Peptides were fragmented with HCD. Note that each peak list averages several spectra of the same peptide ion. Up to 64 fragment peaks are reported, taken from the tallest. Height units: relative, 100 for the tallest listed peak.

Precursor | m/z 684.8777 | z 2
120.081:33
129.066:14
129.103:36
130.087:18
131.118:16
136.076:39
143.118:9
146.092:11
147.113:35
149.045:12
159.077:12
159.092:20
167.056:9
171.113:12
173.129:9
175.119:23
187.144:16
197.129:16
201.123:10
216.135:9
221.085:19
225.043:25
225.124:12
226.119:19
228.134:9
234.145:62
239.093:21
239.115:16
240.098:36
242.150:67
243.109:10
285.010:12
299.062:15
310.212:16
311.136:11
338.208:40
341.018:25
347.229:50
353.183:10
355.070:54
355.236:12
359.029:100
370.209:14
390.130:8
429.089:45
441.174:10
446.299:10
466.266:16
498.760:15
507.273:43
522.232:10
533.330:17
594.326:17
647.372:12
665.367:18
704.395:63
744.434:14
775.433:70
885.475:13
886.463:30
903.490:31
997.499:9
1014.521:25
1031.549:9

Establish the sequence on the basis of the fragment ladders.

At charge 2+, a precursor m/z of 684.8777 gives a neutral mass of 1367.741 Da.

Reading the y ions from the C-terminus, with water plus a proton (19.018) as the start:
y1 147.113: +128.095 = K
y2 234.145: +87.032 = S
y3 347.229: +113.084 = L/I
y4 446.299: +99.070 = V
y5 533.330: +87.031 = S
y6 647.372: +114.042 = N
y7 704.395: +57.023 = G
y8 775.433: +71.038 = A
y9 903.490: +128.057 = Q
y10 1031.549: +128.059 = Q
From the final y ion to the full peptide (MH+): 337.20 = a gap, not read here

b ions in order from the N-terminus, measured from a proton (1.007):
b ion 225.124: +224.117 = a gap, not read here
b ion 338.208: +113.084 = L/I
b ion 466.266: +128.058 = Q
b ion 594.326: +128.060 = Q
b ion 665.367: +71.041 = A

So far the sequence reads {224.117}LQQAGNSVLSK, with masses in place of the unread parts. Read L as L or I.

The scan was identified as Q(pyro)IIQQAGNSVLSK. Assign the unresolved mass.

224.117 = Q(pyro)I (calculated 224.116)
Whole peptide: calculated 1367.741 Da, measured 1367.741.

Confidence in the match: high
Annotation: 147.113 y_1 | 234.145 y_2 | 347.229 y_3 | 446.299 y_4 | 533.330 y_5 | 647.372 y_6 | 704.395 y_7 | 775.433 y_8 | 903.490 y_9 | 1031.549 y_10 | 225.124 b_2 | 338.208 b_3 | 466.266 b_4 | 594.326 b_5 | 665.367 b_6 | 129.103 y_1-H2O | 130.087 y_1-NH3 | 216.135 y_2-H2O | 885.475 y_9-H2O | 886.463 y_9-NH3 | 1014.521 y_10-NH3 | 507.273 y_10-H2O++ | 197.129 a_2 | 310.212 a_3 | 129.066 int. AG | 173.129 int. LS-CO | 201.123 int. LS | 242.150 int. IQ | 243.109 int. AGN | 355.236 int. IIQ | 370.209 int. IQQ